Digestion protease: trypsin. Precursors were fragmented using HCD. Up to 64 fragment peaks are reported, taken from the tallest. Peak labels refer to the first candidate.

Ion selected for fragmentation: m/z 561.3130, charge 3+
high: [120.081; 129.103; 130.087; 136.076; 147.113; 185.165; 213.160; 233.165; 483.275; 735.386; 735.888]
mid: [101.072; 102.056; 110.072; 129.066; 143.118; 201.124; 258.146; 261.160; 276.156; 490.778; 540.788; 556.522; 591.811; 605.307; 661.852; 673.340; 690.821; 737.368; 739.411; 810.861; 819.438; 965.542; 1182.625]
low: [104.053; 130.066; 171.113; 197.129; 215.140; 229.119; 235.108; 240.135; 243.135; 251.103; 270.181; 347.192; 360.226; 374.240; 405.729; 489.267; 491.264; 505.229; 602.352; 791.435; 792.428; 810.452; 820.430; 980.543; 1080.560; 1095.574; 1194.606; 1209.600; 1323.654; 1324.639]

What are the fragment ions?
m/z 185.165: a2
m/z 120.081: imm(F)
m/z 483.275: y8^2
m/z 147.113: y1
m/z 233.165: internal IF-CO
m/z 735.888: y12^2 M+1
m/z 129.103: y1-H2O
m/z 213.160: b2
m/z 735.386: y12^2
m/z 136.076: imm(Y)
m/z 130.087: y1-NH3
m/z 261.160: internal IF
m/z 965.542: y8
m/z 605.307: y10^2
m/z 661.852: y11^2
m/z 540.788: y9^2
m/z 102.056: imm(E)
m/z 258.146: y2-H2O
m/z 201.124: internal SL
m/z 276.156: y2
m/z 1209.600: y10
m/z 215.140: internal LE-CO
m/z 1080.560: y9
m/z 505.229: internal FLEN(deam)
m/z 347.192: y3
m/z 360.226: b3
m/z 130.066: y2-NH3^2
m/z 602.352: b5
m/z 243.135: internal LE

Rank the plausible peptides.
VIFLEN(deam)YRVSLAEK
Confidence: 99%

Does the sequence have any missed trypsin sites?
1; cleavage was missed after R8.

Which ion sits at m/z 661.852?
The peak at m/z 661.852 is y11^2: the last 11 residues (LENYRVSLAEK), charge 2+.

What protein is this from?
Glycogen phosphorylase, brain form (PYGB, P11216), residues 643 to 656; number of other genes with the same peptide: 2.

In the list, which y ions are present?
y1, y2, y3, y8, y9, y10, y11 and y12.